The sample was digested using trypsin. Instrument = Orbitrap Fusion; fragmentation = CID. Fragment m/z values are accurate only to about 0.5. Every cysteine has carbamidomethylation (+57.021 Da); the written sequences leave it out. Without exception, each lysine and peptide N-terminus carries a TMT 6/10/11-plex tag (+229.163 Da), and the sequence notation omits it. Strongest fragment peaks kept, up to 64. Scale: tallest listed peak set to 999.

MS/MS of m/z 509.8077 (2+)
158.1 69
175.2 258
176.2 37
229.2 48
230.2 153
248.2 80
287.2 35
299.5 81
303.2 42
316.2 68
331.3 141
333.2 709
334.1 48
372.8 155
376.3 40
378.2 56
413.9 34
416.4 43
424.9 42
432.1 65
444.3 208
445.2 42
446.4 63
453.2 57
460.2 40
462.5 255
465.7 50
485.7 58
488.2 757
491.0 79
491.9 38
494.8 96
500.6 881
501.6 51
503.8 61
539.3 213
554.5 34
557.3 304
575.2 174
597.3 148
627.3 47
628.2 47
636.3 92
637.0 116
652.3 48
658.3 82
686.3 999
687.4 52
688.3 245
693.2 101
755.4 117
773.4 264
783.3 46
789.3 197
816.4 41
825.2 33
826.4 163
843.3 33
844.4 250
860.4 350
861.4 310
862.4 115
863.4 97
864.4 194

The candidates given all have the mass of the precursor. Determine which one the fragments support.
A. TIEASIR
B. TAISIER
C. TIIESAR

Best fit: C

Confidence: 99%
Assignments: 686.3 = b4 | 500.6 = parent-H2O 2+ | 333.2 = y3 | 557.3 = b3 | 773.4 = b5 | 175.2 = y1 | 844.4 = b6 | 688.3 = y6 | 539.3 = b3-H2O | 444.3 = b2 | 575.2 = y5 | 826.4 = b6-H2O | 331.3 = b1 | 755.4 = b5-H2O | 158.1 = y1-NH3 | 687.4 = b4 isotope | 229.2 = y2-NH3 | 416.4 = a2 | 303.2 = a1